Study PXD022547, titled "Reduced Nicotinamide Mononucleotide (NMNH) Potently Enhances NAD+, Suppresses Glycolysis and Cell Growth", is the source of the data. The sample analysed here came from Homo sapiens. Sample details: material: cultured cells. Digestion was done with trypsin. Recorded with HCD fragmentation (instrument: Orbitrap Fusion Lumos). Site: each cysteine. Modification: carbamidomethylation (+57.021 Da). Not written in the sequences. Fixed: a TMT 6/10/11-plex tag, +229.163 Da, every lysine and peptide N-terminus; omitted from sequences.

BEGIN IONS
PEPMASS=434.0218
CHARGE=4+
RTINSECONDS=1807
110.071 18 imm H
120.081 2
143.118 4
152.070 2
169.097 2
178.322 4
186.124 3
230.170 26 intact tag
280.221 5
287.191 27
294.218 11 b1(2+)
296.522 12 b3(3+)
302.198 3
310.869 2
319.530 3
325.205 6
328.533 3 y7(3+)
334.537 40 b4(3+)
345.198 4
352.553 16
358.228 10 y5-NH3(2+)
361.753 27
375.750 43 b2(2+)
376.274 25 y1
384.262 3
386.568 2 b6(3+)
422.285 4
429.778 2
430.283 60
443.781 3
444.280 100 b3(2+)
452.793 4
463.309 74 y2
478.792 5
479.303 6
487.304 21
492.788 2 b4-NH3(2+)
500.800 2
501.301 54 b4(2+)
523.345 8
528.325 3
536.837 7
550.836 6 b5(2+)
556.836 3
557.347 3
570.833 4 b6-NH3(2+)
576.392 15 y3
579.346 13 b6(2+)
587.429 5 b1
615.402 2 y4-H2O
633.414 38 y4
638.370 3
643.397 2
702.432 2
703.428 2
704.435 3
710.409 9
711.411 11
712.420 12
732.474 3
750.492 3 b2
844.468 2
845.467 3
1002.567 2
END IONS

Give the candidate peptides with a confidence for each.
1. KYHNVGLSK | 99%

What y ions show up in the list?
y1, y2, y3, y4 and y7.

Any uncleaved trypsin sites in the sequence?
After K1; 1 in total.

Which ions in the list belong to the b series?
b1, b2, b3, b4, b5 and b6.